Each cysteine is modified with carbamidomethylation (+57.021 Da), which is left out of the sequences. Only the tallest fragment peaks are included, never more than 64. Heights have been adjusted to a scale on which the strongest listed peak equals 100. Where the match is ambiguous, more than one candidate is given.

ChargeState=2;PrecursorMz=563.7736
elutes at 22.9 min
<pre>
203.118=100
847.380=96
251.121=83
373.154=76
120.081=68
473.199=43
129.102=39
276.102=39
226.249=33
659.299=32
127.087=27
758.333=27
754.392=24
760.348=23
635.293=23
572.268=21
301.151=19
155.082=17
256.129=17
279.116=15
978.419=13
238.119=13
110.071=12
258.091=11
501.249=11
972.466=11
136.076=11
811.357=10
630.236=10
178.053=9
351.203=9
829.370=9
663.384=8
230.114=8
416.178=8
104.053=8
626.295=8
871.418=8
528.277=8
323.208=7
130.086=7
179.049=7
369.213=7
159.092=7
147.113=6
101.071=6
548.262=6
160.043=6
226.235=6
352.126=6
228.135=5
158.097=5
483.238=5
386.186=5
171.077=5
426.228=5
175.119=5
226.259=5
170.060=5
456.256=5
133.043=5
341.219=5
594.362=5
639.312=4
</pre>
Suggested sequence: GPTIKPCPPC
Chance of being right: 99%
Mods: only the fixed ones
Elemental formula: C48H79N13O14S2
Share of listed intensity explained: 29%
Backbone bonds with an ion: 8 of 9
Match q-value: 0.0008
Precursor neutral mass: 1125.533 Da
Peptide ends: one end was not made by the enzyme
What each peak is: 373.15 y3, 276.10 y2, 127.09 a2, 758.33 y6, 754.39 b7, 155.08 b2, 256.13 b3, 238.12 b3-H2O, 258.09 y2-H2O, 972.47 y8, 630.24 y5, 351.20 b4-H2O, 871.42 y7, 179.05 y1, 369.21 b4, 228.14 a3, 483.24 int KPCP, 386.19 int KPC, 426.23 b8^2+, 133.04 imm. C(cam), 341.22 a4, 594.36 b6

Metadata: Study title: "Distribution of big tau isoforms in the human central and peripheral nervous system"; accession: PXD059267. The sample was prepared from Homo sapiens. The sample: material: spinal cord. Enzyme used for proteolysis: trypsin. Mass spectrometer: Orbitrap Exploris 480. Fragmentation method: HCD.